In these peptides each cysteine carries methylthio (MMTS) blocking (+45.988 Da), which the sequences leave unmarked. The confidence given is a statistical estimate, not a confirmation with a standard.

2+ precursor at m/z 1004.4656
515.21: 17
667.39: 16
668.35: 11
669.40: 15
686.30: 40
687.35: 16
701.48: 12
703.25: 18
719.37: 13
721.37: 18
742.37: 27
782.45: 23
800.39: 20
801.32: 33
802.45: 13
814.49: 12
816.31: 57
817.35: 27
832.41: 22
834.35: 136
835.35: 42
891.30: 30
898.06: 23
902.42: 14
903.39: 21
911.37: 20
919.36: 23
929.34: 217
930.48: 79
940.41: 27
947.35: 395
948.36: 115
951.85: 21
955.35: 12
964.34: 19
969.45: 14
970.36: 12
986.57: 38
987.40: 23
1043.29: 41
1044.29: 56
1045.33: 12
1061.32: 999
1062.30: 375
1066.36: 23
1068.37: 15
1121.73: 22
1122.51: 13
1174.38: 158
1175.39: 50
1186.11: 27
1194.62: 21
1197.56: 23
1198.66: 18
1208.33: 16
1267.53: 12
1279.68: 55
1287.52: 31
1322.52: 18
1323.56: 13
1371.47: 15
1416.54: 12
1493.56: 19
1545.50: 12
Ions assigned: 686.30 -> y7, 801.32 -> y8, 1061.32 -> y10, 1174.38 -> y11, 1287.52 -> y12, 834.35 -> b7, 947.35 -> b8, 1043.29 -> y10-H2O, 816.31 -> b7-H2O, 929.34 -> b8-H2O, 919.36 -> a8, 687.35 -> y7 isotope, 802.45 -> y8 isotope, 817.35 -> b7-H2O isotope, 835.35 -> b7 isotope, 930.48 -> b8-H2O isotope, 948.36 -> b8 isotope, 1062.30 -> y10 isotope, 1175.39 -> y11 isotope
Possible sequences:
* DFTVEELLPYDGNGPEGR 99%
Chemical formula: C88H130N22O32
Monoisotopic mass: 2006.9222 Da
Intensity explained: 76%
Bond coverage: 5 of 17
Precursor neutral mass: 2006.917 Da
Order not fixed by the main ion series: D1-E6, P9-Y10, G12-R18

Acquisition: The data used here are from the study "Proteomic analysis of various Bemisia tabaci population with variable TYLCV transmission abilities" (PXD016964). Taxon: Bemisia tabaci. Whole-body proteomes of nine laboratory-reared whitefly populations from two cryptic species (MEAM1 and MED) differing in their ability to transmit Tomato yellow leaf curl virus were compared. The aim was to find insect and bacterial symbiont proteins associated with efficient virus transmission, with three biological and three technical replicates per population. The sample: material: whole adult insects; medium: cotton seedlings. The sample was digested using trypsin. Data acquired on LTQ Orbitrap Velos. Fragments were measured at unit resolution, so match them within 0.5 m/z.